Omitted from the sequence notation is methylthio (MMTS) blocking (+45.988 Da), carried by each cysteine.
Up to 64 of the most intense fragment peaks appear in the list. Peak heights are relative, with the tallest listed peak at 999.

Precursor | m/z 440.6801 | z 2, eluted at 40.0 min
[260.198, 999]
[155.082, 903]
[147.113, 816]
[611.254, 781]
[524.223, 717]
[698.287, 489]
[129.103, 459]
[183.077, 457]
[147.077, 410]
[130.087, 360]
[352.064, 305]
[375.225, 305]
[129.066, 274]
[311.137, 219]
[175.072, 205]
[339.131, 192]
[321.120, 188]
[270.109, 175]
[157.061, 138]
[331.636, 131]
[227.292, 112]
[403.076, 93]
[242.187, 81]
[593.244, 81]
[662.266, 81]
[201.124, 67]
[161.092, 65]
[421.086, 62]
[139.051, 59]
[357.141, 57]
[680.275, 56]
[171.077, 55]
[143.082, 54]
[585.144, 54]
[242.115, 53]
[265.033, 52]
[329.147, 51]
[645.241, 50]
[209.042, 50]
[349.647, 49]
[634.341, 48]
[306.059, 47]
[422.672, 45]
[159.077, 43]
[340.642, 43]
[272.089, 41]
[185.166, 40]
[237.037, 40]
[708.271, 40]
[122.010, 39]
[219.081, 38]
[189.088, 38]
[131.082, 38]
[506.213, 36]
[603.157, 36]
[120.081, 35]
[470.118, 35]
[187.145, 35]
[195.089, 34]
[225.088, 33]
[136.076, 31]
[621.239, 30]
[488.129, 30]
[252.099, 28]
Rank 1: [-18.0106]-EASSCDLK
How sure: 75%
Other possibilities: none close
Neutral mass: 879.346 Da
Fragment annotation:
mz,ion
129.103,y_1-H2O
130.087,y_1-NH3
131.082,internal AS-CO
147.077,internal SS-CO
147.113,y_1
155.082,a_2
157.061,internal SS-H2O
159.077,internal AS
175.072,internal SS
183.077,b_2
209.042,internal SC-CO
237.037,internal SC
242.115,a_3
242.187,y_2-H2O
252.099,b_3-H2O
260.198,y_2
265.033,internal CD
270.109,b_3
329.147,a_4
339.131,b_4-H2O
340.642,y_6-H2O²⁺
349.647,y_6²⁺
352.064,internal SCD
357.141,b_4
375.225,y_3
488.129,b_5-H2O
506.213,y_4-H2O
524.223,y_4
593.244,y_5-H2O
603.157,b_6-H2O
611.254,y_5
680.275,y_6-H2O
698.287,y_6

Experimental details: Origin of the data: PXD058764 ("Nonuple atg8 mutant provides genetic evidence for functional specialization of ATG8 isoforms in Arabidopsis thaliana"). In terms of species, the sample is from Arabidopsis thaliana. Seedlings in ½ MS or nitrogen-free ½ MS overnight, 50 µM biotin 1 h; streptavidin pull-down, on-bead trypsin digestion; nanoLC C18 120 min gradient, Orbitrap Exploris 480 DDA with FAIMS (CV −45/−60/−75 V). Experimental condition: strain: Col-0; material: seedlings, 7-day-old; extract: streptavidin pull-down of biotinylated proteins, on-bead trypsin digest. The proteins had been digested by trypsin. Instrument and fragmentation method: Orbitrap Exploris 480, HCD.